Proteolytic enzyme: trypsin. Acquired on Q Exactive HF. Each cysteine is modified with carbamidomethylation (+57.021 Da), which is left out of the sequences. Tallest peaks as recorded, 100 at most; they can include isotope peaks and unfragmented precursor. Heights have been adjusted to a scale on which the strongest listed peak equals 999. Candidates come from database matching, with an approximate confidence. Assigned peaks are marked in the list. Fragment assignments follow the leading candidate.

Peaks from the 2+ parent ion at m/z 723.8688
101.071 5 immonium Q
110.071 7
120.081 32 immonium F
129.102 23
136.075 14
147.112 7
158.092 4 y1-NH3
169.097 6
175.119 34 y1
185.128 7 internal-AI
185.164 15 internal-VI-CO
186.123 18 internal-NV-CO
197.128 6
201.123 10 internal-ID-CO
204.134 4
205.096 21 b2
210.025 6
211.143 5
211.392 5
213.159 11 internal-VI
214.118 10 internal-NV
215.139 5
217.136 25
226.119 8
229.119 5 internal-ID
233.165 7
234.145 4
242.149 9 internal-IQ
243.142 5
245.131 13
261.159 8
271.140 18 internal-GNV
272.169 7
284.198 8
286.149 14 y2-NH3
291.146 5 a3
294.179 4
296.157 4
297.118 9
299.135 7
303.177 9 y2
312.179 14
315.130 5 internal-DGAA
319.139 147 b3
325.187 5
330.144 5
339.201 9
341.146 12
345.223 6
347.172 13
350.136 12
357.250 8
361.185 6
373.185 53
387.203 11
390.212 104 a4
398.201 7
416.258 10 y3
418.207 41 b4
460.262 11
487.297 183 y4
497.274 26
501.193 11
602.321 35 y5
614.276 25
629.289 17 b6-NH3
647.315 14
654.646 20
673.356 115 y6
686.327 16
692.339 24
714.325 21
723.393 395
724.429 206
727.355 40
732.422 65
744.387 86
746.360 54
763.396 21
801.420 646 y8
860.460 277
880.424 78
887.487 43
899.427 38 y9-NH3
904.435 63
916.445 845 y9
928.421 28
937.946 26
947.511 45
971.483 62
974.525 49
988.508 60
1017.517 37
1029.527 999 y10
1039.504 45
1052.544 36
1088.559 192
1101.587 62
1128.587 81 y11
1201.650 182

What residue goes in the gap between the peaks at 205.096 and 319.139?
Between the peaks lies a gap of 114.043, matching asparagine (N), for which the residue mass is 114.043.

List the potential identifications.
FGNVIDGAADAIQR (0.99)

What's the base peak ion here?
At m/z 1029.527: y10, corresponding to the last 10 residues (IDGAADAIQR), charge 1+.

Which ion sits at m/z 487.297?
Identity of m/z 487.297: y4 - the last 4 residues (AIQR), charge 1+.

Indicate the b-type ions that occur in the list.
b2, b3 and b4.